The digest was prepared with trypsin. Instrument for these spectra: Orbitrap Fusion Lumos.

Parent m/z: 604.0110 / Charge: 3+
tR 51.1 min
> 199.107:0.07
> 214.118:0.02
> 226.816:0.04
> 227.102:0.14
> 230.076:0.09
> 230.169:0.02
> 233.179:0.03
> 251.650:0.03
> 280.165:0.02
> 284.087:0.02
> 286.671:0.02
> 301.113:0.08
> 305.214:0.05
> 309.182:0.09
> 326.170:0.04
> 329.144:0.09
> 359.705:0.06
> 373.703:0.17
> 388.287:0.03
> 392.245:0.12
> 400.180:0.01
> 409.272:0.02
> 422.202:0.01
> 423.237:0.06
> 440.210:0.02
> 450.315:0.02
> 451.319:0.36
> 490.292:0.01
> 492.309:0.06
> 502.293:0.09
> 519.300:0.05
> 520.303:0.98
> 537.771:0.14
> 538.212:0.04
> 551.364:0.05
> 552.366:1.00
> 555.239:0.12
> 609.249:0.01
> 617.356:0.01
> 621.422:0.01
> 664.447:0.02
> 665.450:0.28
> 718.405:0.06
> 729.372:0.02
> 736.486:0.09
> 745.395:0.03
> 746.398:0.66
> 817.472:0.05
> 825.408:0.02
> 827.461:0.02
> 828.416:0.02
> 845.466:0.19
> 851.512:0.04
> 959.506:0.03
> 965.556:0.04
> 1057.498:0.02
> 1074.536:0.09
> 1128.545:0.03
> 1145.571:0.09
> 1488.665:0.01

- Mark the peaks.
  451.319 y1 +K(tmtpro), 552.366 y2 +T, 665.450 y3 +I, 736.486 y4 +A, 851.512 y5 +D, 965.556 y6 +N, 392.245 b1 +(tmtpro)-S, 520.303 b2 +Q, 617.356 b3 +P, 746.398 b4 +E, 845.466 b5 +V, 959.506 b6 +N, 1074.536 b7 +D, 1145.571 b8 +A, 502.293 b2-H2O, 729.372 b4-NH3, 827.461 b5-H2O, 1128.545 b8-NH3, 492.309 a2, 718.405 a4, 817.472 a5, 199.107 int. PE-CO, 214.118 int. VN, 227.102 int. PE, 230.076 int. ND, 301.113 int. NDA, 326.170 int. PEV, 329.144 int. VND, 400.180 int. VNDA, 440.210 int. PEVN, 555.239 int. PEVND, 305.214 cleaved tag

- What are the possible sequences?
  (tmtpro)-SQPEVNDAITK(tmtpro)
Confidence in the match: 0.99

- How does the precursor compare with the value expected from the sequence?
  A theoretical m/z of 604.0116 puts the error at -1.0 ppm.

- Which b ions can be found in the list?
  b1, b2, b3, b4, b5, b6, b7 and b8.

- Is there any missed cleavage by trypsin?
  None were missed.

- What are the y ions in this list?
  y1, y2, y3, y4, y5 and y6.